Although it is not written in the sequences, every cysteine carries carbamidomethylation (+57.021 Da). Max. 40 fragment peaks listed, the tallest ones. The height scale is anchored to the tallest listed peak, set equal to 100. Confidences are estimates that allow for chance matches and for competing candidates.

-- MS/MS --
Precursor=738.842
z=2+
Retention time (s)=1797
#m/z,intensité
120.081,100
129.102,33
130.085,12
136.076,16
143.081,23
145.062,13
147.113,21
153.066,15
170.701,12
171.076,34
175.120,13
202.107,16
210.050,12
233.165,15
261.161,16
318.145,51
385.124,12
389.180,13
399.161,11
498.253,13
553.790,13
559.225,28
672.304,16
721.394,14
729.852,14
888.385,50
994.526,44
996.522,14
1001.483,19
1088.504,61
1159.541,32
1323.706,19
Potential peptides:
1. [+42.0106]-GAFASLSELHCDK [85%]
Elemental formula: C63H97N17O22S
Calculated mass: 1475.6715 Da
Intensity explained: 66%
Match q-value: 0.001
Protein match: Hemoglobin fetal subunit beta (P02081)
Protein's organism: Bos taurus
Precursor neutral mass: 1475.669 Da
Order not fixed by the main ion series: G1-A2, S7-E8, H10-D12
Ions assigned:
* 120.081 = imm F
* 129.102 = y1-H2O
* 130.085 = y1-NH3
* 143.081 = a2
* 147.113 = y1
* 153.066 = b2-H2O
* 171.076 = b2
* 318.145 = b3
* 389.180 = b4
* 559.225 = y4
* 672.304 = y5
* 888.385 = y7
* 1001.483 = y8
* 1088.504 = y9
* 1159.541 = y10

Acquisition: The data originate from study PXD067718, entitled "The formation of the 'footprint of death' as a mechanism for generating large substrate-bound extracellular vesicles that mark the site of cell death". The biological material was derived from Homo sapiens. Experimental condition: strain: A431; treatment: BH3-mimetic cocktail (ABT-737 plus S63845); dose: 2.5 µM ABT-737, 0.5 µM S63845. Peptides were generated by digestion with trypsin. Instrument: Orbitrap Eclipse, HCD.